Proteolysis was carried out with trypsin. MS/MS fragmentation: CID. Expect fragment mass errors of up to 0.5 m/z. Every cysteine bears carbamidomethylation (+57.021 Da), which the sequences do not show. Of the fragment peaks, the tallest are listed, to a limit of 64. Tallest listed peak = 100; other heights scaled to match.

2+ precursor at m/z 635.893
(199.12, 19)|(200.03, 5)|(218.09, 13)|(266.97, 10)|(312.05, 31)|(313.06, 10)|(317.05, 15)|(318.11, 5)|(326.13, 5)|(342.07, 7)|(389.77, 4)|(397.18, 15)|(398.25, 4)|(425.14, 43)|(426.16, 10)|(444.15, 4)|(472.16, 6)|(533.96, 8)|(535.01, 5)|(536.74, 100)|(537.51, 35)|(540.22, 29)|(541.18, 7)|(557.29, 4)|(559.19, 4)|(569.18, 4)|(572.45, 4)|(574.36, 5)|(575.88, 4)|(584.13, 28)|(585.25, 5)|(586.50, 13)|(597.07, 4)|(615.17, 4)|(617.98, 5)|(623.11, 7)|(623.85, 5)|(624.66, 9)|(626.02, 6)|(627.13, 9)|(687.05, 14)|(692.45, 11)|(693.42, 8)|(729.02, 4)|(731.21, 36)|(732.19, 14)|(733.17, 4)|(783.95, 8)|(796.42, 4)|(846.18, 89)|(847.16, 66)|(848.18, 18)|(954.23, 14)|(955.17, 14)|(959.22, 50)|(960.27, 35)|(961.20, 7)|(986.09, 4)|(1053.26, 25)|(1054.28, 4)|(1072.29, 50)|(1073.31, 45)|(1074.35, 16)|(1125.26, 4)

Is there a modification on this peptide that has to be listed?
No reportable modification.

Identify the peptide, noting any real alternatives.
VVLLDFPAVVAK
Probability: 99%

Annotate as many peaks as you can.
m/z 199.12: b2
m/z 218.09: y2
m/z 312.05: b3
m/z 317.05: y3
m/z 397.18: a4
m/z 425.14: b4
m/z 426.16: b4 M+1
m/z 536.74: y10++
m/z 540.22: b5
m/z 541.18: b5 M+1
m/z 584.13: y6
m/z 585.25: y6 M+1
m/z 586.50: y11++
m/z 687.05: b6
m/z 731.21: y7
m/z 732.19: y7 M+1
m/z 846.18: y8
m/z 954.23: b9
m/z 959.22: y9
m/z 960.27: y9 M+1
m/z 1053.26: b10
m/z 1072.29: y10

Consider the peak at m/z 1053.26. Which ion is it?
Peak at m/z 1053.26, assigned b10: the first 10 residues (VVLLDFPAVV), charge 1+.

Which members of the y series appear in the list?
y2, y3, y6, y7, y8, y9, y10 and y11.